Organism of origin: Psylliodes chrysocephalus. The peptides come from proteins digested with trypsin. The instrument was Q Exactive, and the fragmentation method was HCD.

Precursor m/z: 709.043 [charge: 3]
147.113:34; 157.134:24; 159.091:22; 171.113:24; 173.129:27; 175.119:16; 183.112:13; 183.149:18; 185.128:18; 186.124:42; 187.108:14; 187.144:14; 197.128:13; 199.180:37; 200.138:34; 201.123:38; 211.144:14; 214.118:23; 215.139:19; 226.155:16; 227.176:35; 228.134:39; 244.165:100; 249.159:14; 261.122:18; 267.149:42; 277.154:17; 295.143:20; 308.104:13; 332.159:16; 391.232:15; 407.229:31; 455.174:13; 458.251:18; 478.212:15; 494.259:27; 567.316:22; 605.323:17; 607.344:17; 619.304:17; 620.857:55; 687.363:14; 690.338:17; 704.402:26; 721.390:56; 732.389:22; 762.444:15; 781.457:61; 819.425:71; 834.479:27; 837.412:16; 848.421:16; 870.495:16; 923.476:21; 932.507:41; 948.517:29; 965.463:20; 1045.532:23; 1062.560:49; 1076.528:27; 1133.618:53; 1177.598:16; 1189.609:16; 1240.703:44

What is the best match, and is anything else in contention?
SLKEFVDIMNNLNLSYPK
ID confidence: 90%

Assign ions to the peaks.
147.113  y(1)
173.129  a(2)
183.112  b(2)-H2O
201.123  b(2)
226.155  y(2)-H2O
244.165  y(2)
407.229  y(3)
458.251  b(8)-NH3^2
494.259  y(4)
605.323  b(5)
607.344  y(5)
687.363  b(6)-NH3
704.402  b(6)
721.390  y(6)
819.425  b(7)
834.479  y(7)
932.507  b(8)
948.517  y(8)
1045.532  b(9)-H2O
1062.560  y(9)
1177.598  b(10)

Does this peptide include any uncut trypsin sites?
1 altogether: after K3.

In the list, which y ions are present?
y1, y2, y3, y4, y5, y6, y7, y8 and y9.

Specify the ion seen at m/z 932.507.
The peak at m/z 932.507 is b(8): the first 8 residues (SLKEFVDI), charge 1+.

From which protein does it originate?
Persulfide dioxygenase ETHE1, mitochondrial (PSYICH_LOCUS4897, A0A9P0CHT2), residues 226 to 243.